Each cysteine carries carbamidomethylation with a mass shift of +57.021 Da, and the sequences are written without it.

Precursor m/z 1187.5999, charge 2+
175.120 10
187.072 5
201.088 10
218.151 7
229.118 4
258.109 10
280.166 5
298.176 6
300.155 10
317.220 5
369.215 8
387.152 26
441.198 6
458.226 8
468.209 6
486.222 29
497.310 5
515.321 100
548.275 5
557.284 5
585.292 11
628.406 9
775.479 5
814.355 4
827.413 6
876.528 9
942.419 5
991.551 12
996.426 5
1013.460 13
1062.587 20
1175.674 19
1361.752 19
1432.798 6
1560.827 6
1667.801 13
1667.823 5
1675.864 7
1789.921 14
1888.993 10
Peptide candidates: {"N(+0.98)AAEVVNDQAWLADTFIPTVAK": 0.98}
Elemental formula: C107H164N26O35
Calculated monoisotopic mass: 2373.1852 Da
Error: +0.0 ppm
Bond coverage: 18 of 21
Source protein: Malate dehydrogenase (mdh1, A0ABY3Z0G5)
Taxon: Streptomyces rimosus
Neutral mass: 2373.185 Da
Peak labels:
175.120 10 unknown
187.072 5 b2
201.088 10 int AE
218.151 7 y2
229.118 4 int EV
258.109 10 b3
280.166 5 int PTV-H2O
298.176 6 int PTV
300.155 10 int AEV
317.220 5 y3
369.215 8 int PTVA
387.152 26 b4
441.198 6 unknown
458.226 8 a5
468.209 6 b5-H2O
486.222 29 b5
497.310 5 y5-H2O
515.321 100 y5
548.275 5 unknown
557.284 5 unknown
585.292 11 b6
628.406 9 y6
775.479 5 y7
814.355 4 b8
827.413 6 unknown
876.528 9 y8
942.419 5 b9
991.551 12 y9
996.426 5 b10-NH3
1013.460 13 b10
1062.587 20 y10
1175.674 19 y11
1361.752 19 y12
1432.798 6 y13
1560.827 6 unknown
1667.801 13 unknown
1667.823 5 unknown
1675.864 7 y15
1789.921 14 y16
1888.993 10 y17

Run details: This sample is of Streptomyces rimosus subsp. rimosus origin. The sample: material: cells. Proteins were subjected to digestion with trypsin. Run on Q Exactive HF. Fragment m/z values are singly charged equivalents where a charge could be assigned, and as recorded otherwise.